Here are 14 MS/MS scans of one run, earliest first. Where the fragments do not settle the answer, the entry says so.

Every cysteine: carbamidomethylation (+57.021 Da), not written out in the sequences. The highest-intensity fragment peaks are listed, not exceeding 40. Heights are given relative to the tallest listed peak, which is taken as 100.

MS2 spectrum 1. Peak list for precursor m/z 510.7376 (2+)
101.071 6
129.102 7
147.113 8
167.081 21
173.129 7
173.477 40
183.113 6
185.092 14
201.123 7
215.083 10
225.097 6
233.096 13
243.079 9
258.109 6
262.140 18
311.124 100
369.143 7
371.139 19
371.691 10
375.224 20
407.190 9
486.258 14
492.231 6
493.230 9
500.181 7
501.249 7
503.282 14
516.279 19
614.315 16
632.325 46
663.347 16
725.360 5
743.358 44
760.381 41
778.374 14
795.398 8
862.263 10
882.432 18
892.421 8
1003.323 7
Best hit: EMQEQLDK 0.99
Peak assignments:
m/z 632.325: y5
m/z 743.358: y6-NH3
m/z 760.381: y6
m/z 375.224: y3
m/z 371.139: b3-H2O
m/z 262.140: y2
m/z 614.315: y5-H2O
m/z 486.258: y4-NH3
m/z 503.282: y4
m/z 233.096: a2
m/z 371.691: y6-H2O(2+)
m/z 243.079: b2-H2O
m/z 147.113: y1
m/z 500.181: b4-H2O
m/z 129.102: y1-H2O
m/z 258.109: int QE
m/z 101.071: imm(Q)

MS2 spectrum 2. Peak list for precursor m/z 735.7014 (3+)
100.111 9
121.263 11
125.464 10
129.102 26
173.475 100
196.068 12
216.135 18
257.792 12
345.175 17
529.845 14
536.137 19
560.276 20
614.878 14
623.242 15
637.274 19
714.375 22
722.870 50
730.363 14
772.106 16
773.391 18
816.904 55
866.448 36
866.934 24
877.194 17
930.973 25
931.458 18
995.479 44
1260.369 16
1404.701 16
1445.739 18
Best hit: SKEEVSTPATAATEKDEAVNK 0.90
Peak assignments:
m/z 816.904: y16(2+)
m/z 722.870: y14(2+)
m/z 995.479: y19(2+)
m/z 866.448: y17(2+)
m/z 129.102: y1-H2O
m/z 930.973: y18(2+)
m/z 773.391: y15(2+)
m/z 216.135: b2
m/z 345.175: b3

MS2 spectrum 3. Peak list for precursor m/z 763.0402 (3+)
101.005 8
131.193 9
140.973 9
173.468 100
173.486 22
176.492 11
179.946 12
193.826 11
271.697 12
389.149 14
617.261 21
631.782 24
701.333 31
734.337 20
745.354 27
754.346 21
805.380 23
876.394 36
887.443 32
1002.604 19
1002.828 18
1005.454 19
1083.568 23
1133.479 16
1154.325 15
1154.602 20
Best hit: KPAASTTTEPVAQEAAQDNTEK 0.90
Peak assignments:
m/z 876.394: y8
m/z 887.443: b9
m/z 1083.568: b11
m/z 805.380: y7
m/z 734.337: y6
m/z 1154.602: b12
m/z 1005.454: y9

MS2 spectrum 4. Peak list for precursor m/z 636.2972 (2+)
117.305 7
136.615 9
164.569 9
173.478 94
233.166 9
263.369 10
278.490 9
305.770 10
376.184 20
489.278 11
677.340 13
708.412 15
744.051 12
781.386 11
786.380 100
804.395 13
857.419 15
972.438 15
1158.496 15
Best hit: LGEDAPGEDNVR 0.90
Peak assignments:
m/z 786.380: y7
m/z 1158.496: y11
m/z 857.419: y8
m/z 972.438: y9

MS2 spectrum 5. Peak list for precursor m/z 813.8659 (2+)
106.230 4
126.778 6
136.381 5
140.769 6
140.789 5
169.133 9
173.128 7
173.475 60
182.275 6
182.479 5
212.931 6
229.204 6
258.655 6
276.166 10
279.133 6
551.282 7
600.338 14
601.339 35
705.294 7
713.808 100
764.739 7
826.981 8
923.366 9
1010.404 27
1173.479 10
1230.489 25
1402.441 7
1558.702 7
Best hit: SIPVGYSTNDDSDTR 0.90
Peak assignments:
m/z 713.808: y13(2+)
m/z 1010.404: y9
m/z 1230.489: y11
m/z 1173.479: y10
m/z 276.166: y2
m/z 923.366: y8
m/z 173.128: a2
m/z 705.294: y13-NH3(2+)

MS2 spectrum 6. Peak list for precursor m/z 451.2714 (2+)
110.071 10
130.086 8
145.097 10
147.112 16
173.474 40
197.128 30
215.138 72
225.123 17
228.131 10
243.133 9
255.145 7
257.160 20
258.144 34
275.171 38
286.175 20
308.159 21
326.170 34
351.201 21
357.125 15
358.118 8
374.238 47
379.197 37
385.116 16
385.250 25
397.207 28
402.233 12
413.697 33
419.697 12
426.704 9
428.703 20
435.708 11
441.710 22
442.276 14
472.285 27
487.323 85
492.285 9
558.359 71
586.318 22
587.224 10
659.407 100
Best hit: ELTALVQK 0.99
Peak assignments:
m/z 659.407: y6
m/z 487.323: y4
m/z 215.138: a2
m/z 558.359: y5
m/z 374.238: y3
m/z 275.171: y2
m/z 258.144: y2-NH3
m/z 326.170: b3-H2O
m/z 397.207: b4-H2O
m/z 257.160: y2-H2O
m/z 286.175: int LTA
m/z 225.123: b2-H2O
m/z 147.112: y1
m/z 228.131: int VQ
m/z 243.133: b2
m/z 130.086: y1-NH3

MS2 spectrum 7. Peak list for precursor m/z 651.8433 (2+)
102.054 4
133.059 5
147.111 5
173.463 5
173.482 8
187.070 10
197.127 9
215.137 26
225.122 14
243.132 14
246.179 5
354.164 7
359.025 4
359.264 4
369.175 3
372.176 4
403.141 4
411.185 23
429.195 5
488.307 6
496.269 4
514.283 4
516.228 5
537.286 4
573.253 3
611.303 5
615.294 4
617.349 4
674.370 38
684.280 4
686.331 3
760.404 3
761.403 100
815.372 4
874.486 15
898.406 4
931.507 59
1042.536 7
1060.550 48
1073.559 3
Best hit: ELEGLSGEEIVK 0.99
Peak assignments:
m/z 761.403: y7
m/z 931.507: y9
m/z 1060.550: y10
m/z 674.370: y6
m/z 215.137: a2
m/z 411.185: b4-H2O
m/z 874.486: y8
m/z 243.132: b2
m/z 225.122: b2-H2O
m/z 187.070: int EG
m/z 1042.536: y10-H2O
m/z 354.164: b3-H2O
m/z 488.307: y4
m/z 611.303: b6-H2O
m/z 246.179: y2
m/z 147.111: y1
m/z 429.195: b4
m/z 102.054: a1
m/z 403.141: int SGEE
m/z 359.264: y3
m/z 815.372: b8
m/z 372.176: b3
m/z 617.349: y5
m/z 686.331: b7

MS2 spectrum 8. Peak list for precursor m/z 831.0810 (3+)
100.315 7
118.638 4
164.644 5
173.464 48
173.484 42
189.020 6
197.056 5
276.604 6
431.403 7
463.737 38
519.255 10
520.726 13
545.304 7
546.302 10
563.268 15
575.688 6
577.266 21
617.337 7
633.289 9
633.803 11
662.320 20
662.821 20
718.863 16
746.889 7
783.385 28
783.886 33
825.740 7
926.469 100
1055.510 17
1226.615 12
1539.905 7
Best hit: KEIEEHCNLLGLEPELTSHSR 0.90
Peak assignments:
m/z 926.469: y8
m/z 463.737: y8(2+)
m/z 783.886: b13(2+) isotope
m/z 783.385: b13(2+)
m/z 577.266: b9(2+)
m/z 662.821: b11(2+) isotope
m/z 662.320: b11(2+)
m/z 1055.510: y9
m/z 718.863: b12(2+)
m/z 520.726: b8(2+)
m/z 633.803: b10(2+)
m/z 519.255: y9-H2O(2+)

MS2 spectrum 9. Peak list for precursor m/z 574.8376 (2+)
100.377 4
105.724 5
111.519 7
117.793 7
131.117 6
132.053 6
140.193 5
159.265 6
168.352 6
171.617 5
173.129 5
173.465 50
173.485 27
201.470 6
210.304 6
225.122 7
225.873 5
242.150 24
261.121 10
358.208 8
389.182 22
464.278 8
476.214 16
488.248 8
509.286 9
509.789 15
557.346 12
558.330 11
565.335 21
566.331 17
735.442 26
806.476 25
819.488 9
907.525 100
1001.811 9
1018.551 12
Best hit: IQTAGLTFIGK 0.99
Peak assignments:
m/z 907.525: y9
m/z 735.442: y7
m/z 806.476: y8
m/z 242.150: b2
m/z 565.335: y5
m/z 1018.551: y10-NH3
m/z 509.286: y10-H2O(2+)
m/z 225.122: b2-NH3

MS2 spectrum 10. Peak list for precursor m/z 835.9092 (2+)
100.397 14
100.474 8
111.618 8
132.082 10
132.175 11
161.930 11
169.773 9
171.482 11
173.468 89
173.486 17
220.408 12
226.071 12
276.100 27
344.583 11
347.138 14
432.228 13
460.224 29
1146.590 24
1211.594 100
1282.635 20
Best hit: AGM[Oxidation]IAPDQVTFDYVK 0.60 / another sequence or form 0.40
Peak assignments:
m/z 1211.594: y10
m/z 460.224: b5
m/z 276.100: b3
m/z 1282.635: y11
m/z 432.228: a5

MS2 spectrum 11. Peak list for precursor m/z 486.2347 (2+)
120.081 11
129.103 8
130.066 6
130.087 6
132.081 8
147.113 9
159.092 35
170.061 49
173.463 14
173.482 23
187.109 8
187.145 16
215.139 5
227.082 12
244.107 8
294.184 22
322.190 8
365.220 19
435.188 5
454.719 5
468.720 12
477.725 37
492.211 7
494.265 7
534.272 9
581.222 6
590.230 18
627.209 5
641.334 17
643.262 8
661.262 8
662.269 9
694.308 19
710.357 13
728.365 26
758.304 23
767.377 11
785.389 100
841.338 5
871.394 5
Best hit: WGSFEAFK 0.99
Peak assignments:
m/z 785.389: y7
m/z 477.725: precursor-NH3(2+)
m/z 159.092: imm(W)
m/z 728.365: y6
m/z 294.184: y2
m/z 365.220: y3
m/z 641.334: y5
m/z 710.357: y6-H2O
m/z 120.081: imm(F)
m/z 767.377: y7-H2O
m/z 147.113: y1
m/z 244.107: b2
m/z 129.103: y1-H2O
m/z 494.265: y4
m/z 130.087: y1-NH3
m/z 435.188: int SFEA

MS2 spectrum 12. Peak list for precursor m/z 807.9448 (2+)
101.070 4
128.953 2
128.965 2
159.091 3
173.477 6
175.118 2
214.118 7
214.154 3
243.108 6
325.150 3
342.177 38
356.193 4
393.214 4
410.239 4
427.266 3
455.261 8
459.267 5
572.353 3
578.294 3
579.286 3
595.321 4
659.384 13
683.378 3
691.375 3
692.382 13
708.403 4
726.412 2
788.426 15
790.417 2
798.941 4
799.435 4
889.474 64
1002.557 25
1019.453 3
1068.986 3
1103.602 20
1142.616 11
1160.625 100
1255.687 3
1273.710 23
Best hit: VNQIGTITESLNAVR 0.99
Peak assignments:
m/z 1160.625: y11
m/z 889.474: y8
m/z 342.177: b3
m/z 1002.557: y9
m/z 1273.710: y12
m/z 1103.602: y10
m/z 788.426: y7
m/z 659.384: y6
m/z 692.382: y13-H2O(2+)
m/z 1142.616: y11-H2O
m/z 455.261: b4
m/z 214.118: b2
m/z 243.108: int NQ
m/z 459.267: y4
m/z 799.435: precursor-NH3(2+)
m/z 101.070: imm(Q)
m/z 708.403: b7-H2O
m/z 595.321: b6-H2O
m/z 798.941: precursor-H2O(2+)
m/z 356.193: int NQI
m/z 325.150: b3-NH3
m/z 572.353: y5
m/z 1255.687: y12-H2O
m/z 427.266: a4
m/z 175.118: y1
m/z 726.412: b7

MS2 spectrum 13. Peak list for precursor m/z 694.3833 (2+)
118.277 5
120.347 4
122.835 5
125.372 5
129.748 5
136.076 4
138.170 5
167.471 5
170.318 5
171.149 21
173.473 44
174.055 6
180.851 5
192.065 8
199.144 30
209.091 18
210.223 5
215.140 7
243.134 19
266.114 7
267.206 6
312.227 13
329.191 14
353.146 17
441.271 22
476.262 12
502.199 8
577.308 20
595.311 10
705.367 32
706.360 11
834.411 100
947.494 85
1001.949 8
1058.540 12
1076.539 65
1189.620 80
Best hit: VVLEIEQTFGPR 0.99
Peak assignments:
m/z 834.411: y7
m/z 947.494: y8
m/z 1189.620: y10
m/z 1076.539: y9
m/z 705.367: y6
m/z 199.144: b2
m/z 441.271: b4
m/z 171.149: a2
m/z 577.308: y5
m/z 243.134: int LE
m/z 329.191: y3
m/z 312.227: b3
m/z 476.262: y4
m/z 595.311: y10(2+)
m/z 215.140: int LE-CO

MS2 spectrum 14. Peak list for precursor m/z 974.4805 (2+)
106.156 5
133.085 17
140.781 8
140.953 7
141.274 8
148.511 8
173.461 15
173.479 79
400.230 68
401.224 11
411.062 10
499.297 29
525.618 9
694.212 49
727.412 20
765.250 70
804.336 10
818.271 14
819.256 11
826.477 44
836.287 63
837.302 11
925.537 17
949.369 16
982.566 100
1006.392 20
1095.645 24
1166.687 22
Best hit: YNGM[Oxidation]NDAALGVVEVVPGAR 0.90
Peak assignments:
m/z 982.566: y10
m/z 765.250: b7-NH3
m/z 400.230: y4
m/z 836.287: b8-NH3
m/z 694.212: b6-NH3
m/z 826.477: y8
m/z 499.297: y5
m/z 1095.645: y11
m/z 1166.687: y12
m/z 727.412: y7
m/z 1006.392: b10-NH3
m/z 925.537: y9
m/z 949.369: b9-NH3

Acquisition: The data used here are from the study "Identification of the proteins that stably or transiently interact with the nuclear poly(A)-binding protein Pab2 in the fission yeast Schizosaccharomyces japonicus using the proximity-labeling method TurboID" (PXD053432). Sample: Schizosaccharomyces japonicus. Cells lysed in RIPA buffer; biotinylated proteins captured on streptavidin beads, trypsin-digested, desalted on SOLAµ plates; label-free nanoLC-MS/MS (Easy-nLC 1200, 60-min C18 gradient) on Orbitrap Fusion; MaxQuant search. Conditions of this sample: material: vegetative cells; genotype: Pab2-TurboID fusion; treatment: bait: Pab2-TurboID proximity labeling; extract: streptavidin enrichment of biotinylated proteins. For digestion, trypsin was used. Mass spectrometer Orbitrap Fusion, fragmentation HCD.